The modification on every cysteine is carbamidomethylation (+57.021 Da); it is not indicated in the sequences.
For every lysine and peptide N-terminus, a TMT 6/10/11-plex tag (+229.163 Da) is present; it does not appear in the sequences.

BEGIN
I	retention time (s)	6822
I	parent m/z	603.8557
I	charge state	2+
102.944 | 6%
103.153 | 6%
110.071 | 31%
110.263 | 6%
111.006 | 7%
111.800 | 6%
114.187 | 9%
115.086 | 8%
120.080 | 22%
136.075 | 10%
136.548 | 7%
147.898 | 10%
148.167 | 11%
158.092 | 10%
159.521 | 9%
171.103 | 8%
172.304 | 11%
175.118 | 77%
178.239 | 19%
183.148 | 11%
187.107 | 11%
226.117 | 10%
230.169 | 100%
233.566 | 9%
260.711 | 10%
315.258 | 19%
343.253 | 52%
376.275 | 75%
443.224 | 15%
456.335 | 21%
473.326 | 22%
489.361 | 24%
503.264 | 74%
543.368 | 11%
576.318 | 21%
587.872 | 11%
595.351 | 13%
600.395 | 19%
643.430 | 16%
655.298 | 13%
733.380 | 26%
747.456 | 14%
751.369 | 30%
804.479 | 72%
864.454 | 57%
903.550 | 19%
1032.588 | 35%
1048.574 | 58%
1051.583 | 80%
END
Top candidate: LLSGFGVER
ID confidence: very strong, 99%
Mods: only the fixed ones | Molecular formula: C52[13C]4H92N13[15N]O15 | Share of listed intensity explained: 47% | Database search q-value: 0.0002 | From protein: Tensin 1 (TNS1, A0ABI7Y9K7) | Residues: 589-597 | Observed mass: 1205.697 Da | Order taken from the database: none
Peak labels: F immonium = 120.080, y1-NH3 = 158.092, y1 = 175.118, cleaved tag = 230.169, a1 = 315.258, b1 = 343.253, y4-NH3 = 443.224, b2 = 456.335, b3 = 543.368, b4 = 600.395, b5 = 747.456, y7 = 751.369, b6 = 804.479, y8 = 864.454, b7 = 903.550, b8 = 1032.588

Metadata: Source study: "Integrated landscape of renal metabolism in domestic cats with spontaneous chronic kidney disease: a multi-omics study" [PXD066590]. Source species: Felis catus. The sample: material: kidney cortex. Enzymatic digestion was performed using trypsin. Data were collected on Orbitrap Fusion Lumos.